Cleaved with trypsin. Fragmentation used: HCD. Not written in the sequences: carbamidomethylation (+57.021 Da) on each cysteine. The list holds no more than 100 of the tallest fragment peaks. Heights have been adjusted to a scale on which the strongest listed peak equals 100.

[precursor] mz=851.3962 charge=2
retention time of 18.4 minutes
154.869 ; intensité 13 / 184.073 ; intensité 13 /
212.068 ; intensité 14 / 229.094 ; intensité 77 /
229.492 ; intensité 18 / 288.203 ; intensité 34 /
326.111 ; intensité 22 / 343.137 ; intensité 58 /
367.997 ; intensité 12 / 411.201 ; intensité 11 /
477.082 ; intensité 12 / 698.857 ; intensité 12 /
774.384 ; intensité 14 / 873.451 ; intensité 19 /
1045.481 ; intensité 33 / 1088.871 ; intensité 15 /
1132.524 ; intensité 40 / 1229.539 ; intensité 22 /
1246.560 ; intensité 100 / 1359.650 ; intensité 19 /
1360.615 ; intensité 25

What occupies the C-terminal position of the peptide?
Arginine, R.

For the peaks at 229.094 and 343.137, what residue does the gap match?
The step is 114.043; asparagine (N) has residue mass 114.043 and matches it.

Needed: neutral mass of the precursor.
1700.778 Da, obtained as 2 × (m/z − 1.00728).

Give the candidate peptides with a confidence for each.
#1 NNNINSGDVEQNDIR | 99%

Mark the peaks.
1246.560: y11+ | 229.094: b2+ | 343.137: b3+ | 1132.524: y10+ | 288.203: y2+ | 326.111: b3-NH3+ | 1229.539: y11-NH3+ | 1359.650: y12+ | 873.451: y7+ | 774.384: y6+ | 212.068: b2-NH3+

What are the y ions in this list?
y2, y6, y7, y10, y11 and y12.

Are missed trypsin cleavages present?
No missed sites.

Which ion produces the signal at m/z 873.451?
m/z 873.451 is due to y7+, that is, the last 7 residues (VEQNDIR), charge 1+.